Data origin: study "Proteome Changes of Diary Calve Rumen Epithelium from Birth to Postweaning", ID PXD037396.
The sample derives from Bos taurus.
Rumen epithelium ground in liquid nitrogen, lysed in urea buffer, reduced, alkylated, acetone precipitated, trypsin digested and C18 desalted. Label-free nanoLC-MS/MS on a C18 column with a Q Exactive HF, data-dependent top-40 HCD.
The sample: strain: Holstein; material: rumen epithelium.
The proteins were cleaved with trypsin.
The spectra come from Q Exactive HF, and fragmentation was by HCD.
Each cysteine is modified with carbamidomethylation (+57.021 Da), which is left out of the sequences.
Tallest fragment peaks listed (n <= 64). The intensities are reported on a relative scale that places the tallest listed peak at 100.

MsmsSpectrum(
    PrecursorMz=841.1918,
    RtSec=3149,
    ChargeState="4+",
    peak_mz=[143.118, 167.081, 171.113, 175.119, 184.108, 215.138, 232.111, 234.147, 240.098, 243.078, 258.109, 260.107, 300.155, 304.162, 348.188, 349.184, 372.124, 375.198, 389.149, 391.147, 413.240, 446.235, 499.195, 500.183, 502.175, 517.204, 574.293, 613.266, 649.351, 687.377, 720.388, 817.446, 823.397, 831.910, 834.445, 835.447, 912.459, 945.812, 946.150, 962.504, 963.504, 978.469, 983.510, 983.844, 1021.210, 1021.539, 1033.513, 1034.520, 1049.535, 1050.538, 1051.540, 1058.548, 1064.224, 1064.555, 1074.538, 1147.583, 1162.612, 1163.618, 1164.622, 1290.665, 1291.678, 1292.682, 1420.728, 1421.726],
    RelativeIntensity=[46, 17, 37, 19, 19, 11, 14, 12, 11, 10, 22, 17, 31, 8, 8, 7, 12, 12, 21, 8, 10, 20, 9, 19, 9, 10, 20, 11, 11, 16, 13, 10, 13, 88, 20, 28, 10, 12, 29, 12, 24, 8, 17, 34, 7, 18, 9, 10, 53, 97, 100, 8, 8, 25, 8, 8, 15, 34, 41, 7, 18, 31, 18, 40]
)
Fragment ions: 234.147 [y(2)], 348.188 [y(3)], 649.351 [y(6)], 720.388 [y(7)], 945.812 [y(26)³⁺], 983.510 [y(27)³⁺], 1021.210 [y(28)³⁺], 1064.224 [y(29)³⁺], 171.113 [b(2)], 300.155 [b(3)], 413.240 [b(4)], 143.118 [a(2)], 946.150 [y(26)³⁺ 13C], 983.844 [y(27)³⁺ 13C], 1021.539 [y(28)³⁺ 13C], 1064.555 [y(29)³⁺ 13C]
Assignment: GIEILTDMSRPVELSDRETLLNSAATSLNSK selected as M+1
Confidence: fair, 80%
Not ruled out: something else (speculative, 20%)